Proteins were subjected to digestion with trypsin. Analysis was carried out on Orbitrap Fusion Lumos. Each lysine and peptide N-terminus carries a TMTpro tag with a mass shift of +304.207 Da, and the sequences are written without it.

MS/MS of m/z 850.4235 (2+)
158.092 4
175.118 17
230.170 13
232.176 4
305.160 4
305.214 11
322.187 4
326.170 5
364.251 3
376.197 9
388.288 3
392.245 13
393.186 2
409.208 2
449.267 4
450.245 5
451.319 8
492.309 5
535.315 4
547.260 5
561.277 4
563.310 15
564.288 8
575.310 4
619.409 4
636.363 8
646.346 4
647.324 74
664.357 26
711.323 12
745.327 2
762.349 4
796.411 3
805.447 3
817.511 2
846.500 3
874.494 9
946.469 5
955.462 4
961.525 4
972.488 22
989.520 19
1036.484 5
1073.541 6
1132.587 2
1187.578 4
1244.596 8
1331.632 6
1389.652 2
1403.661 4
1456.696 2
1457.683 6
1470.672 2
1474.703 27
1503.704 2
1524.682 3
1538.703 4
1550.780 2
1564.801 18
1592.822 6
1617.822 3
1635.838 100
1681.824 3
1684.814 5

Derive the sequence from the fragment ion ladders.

The precursor has m/z 850.4235 and charge 2+, which gives a neutral mass of 1698.832 Da.

From a start of water plus a proton (19.018), the y ions read from the C-terminal end:
y1 175.118: +156.100 = R
y2 322.187: +147.069 = F
y3 450.245: +128.058 = Q
y4 564.288: +114.043 = N
y5 711.323: +147.035 = M(+15.99)
y 1036.484: +325.161 = residues not identified by this step
MH+ - last y ion: 663.36 = residues not identified by this step

From the N-terminus, the b series, with one proton (1.007) as its origin:
b1 392.245: +391.238 = S with the terminal +304.21
b2 449.267: +57.022 = G
b3 563.310: +114.043 = N
b4 664.357: +101.047 = T
b6 874.494: +210.137 = a gap consistent with L/I + P
b7 989.520: +115.026 = D

Reading, N- to C-terminus: SGNT<210.137>DM[Oxidation]NQFR (unresolved stretches are given as masses).

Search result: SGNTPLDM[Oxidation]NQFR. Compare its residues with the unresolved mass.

210.137 = PL (calculated 210.137)
Peptide mass: 1698.832 Da (calculated).

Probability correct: 0.99
Marked peaks:
175.118 y1
322.187 y2
450.245 y3
564.288 y4
711.323 y5
1036.484 y8
392.245 b1
449.267 b2
563.310 b3
664.357 b4
874.494 b6
989.520 b7
158.092 y1-NH3
305.160 y2-NH3
547.260 y4-NH3
762.349 y6-CH4SO
1073.541 y9-CH4SO
1187.578 y10-CH4SO
1244.596 y11-CH4SO
646.346 b4-H2O
647.324 b4-NH3
972.488 b7-NH3
364.251 a1
535.315 a3
636.363 a4
846.500 a6
961.525 a7
326.170 int. PLD
305.214 whole tag